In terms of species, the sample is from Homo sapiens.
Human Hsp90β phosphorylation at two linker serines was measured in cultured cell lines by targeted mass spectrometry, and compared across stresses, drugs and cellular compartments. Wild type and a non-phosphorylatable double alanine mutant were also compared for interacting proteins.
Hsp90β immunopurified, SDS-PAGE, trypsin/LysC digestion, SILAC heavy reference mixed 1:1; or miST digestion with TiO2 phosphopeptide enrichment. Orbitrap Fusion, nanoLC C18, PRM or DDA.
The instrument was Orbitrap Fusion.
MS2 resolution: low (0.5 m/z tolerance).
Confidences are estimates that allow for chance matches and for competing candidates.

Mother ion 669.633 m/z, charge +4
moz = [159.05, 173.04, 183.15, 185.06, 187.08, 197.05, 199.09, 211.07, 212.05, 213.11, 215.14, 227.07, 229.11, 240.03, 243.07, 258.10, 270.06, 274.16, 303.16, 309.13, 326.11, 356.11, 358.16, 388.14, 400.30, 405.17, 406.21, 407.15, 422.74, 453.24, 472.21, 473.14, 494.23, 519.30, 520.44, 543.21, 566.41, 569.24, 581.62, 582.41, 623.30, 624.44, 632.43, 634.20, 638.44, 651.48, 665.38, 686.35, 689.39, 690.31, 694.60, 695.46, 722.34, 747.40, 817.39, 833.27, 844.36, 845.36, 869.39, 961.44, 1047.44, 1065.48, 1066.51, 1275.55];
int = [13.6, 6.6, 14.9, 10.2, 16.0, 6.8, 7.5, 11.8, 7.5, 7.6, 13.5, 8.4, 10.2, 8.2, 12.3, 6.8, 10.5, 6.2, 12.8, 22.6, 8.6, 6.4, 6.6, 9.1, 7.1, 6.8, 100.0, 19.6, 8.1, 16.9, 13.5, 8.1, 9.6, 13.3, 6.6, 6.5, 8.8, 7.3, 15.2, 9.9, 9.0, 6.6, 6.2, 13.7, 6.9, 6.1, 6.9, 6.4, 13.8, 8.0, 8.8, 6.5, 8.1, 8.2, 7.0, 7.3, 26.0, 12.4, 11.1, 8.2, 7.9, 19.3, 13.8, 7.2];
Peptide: LTEVK(+8)DELEPLLELVEQGIIPPGK(+8)
Certainty: 99%
Theoretical neutral mass: 2674.5015 Da
Explained intensity: 41%
Bond coverage: 9 of 23
Neutral mass: 2674.503 Da
Annotation: 309.13 -> y(3), 406.21 -> y(4), 519.30 -> y(5), 632.43 -> y(6), 689.39 -> y(7), 817.39 -> y(8), 215.14 -> b(2), 1065.48 -> b(9), 1275.55 -> b(11), 638.44 -> b(11)^2+, 388.14 -> y(4)-H2O, 197.05 -> b(2)-H2O, 326.11 -> b(3)-H2O, 1047.44 -> b(9)-H2O, 187.08 -> a(2), 407.15 -> y(4) iso1, 690.31 -> y(7) iso1, 1066.51 -> b(9) iso1